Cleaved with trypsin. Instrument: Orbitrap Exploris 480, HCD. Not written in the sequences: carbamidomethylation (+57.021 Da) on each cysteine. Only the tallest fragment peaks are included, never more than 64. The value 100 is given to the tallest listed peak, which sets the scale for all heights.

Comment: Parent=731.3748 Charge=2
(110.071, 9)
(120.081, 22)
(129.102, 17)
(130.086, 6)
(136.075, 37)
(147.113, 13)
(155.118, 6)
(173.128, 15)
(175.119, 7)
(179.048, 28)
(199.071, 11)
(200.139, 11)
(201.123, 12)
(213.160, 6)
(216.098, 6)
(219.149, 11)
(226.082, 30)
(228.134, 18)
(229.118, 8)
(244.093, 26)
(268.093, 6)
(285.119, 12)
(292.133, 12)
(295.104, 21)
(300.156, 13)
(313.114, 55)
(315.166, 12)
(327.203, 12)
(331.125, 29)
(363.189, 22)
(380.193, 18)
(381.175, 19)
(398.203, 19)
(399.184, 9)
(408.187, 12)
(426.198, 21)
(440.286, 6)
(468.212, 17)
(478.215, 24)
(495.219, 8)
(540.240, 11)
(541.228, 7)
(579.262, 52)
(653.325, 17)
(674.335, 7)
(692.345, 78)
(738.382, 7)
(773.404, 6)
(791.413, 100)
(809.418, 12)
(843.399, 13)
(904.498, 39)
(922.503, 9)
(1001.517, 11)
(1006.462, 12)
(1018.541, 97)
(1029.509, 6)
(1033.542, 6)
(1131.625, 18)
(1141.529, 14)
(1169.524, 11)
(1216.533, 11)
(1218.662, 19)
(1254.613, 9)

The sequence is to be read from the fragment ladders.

The precursor sits at m/z 731.3748 with charge 2+, so the neutral mass is 1460.735 Da.

Stepping through the y ions from the C-terminus, beginning from water plus a proton (19.018):
y1 147.113: +128.095 = K
y3 363.189: +216.076 = a gap, perhaps D + T, or E + S
y4 478.215: +115.026 = D
y5 579.262: +101.047 = T
y6 692.345: +113.083 = L/I
y7 791.413: +99.068 = V
y8 904.498: +113.085 = L/I
y9 1018.541: +114.043 = N
y10 1131.625: +113.084 = L/I
y11 1218.662: +87.037 = S
Gap from the last y ion to MH+: 243.08 = a gap, perhaps D + Q, or E + N

b ions read from the N-terminal end; the starting point is a proton (1.007):
b2 244.093: +243.086 = a gap, perhaps D + Q, or E + N, or G + W
b3 331.125: +87.032 = S

These steps get as far as [243.086 Da]SLNLVLTD[216.076 Da]K, leaving the gaps open. I and L are not distinguished.

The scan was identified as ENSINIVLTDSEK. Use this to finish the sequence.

243.086 = EN (calculated 243.086)
216.076 = SE (calculated 216.075)
Its calculated mass is 1460.736 Da, and the precursor gives 1460.735.

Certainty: very high
Fragment matches:
y1	147.113
y3	363.189
y4	478.215
y5	579.262
y6	692.345
y7	791.413
y8	904.498
y9	1018.541
y10	1131.625
y11	1218.662
b2	244.093
b3	331.125
y1-H2O	129.102
y1-NH3	130.086
y6-H2O	674.335
y7-H2O	773.404
y9-NH3	1001.517
b2-H2O	226.082
b3-H2O	313.114
b4-H2O	426.198
b5-H2O	540.240
b5-NH3	541.228
b6-H2O	653.325
a2	216.098
internal-SI-CO	173.128
internal-IN-CO	200.139
internal-SI	201.123
internal-IV	213.160
internal-IN	228.134
internal-NSI	315.166
internal-NIV	327.203
internal-INIV	440.286